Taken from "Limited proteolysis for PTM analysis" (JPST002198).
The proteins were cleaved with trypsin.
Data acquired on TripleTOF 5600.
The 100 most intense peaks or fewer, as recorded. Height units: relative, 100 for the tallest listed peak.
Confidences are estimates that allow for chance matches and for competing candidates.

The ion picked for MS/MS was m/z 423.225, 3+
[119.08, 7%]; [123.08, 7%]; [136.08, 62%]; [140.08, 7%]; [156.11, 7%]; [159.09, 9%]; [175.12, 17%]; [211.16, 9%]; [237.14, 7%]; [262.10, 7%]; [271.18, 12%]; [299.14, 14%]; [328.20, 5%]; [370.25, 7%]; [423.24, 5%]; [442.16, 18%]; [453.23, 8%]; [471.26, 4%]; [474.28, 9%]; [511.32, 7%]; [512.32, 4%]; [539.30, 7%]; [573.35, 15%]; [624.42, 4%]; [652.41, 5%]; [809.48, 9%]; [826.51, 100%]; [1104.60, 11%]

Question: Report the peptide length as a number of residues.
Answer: Residue count: 9.

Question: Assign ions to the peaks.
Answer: 136.08 = Y immonium, 271.18 = y_2-NH3, 299.14 = a_2, 442.16 = b_3, 471.26 = y_7++, 474.28 = y_3, 539.30 = int. PRVW, 573.35 = y_4, 809.48 = y_6-NH3, 826.51 = y_6, 1104.60 = y_8

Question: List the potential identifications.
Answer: YYDPRVWLR - very strong, 98%

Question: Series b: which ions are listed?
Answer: b3.

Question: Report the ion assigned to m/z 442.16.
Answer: Peak m/z 442.16 -> b_3: the first 3 residues (YYD), charge 1+.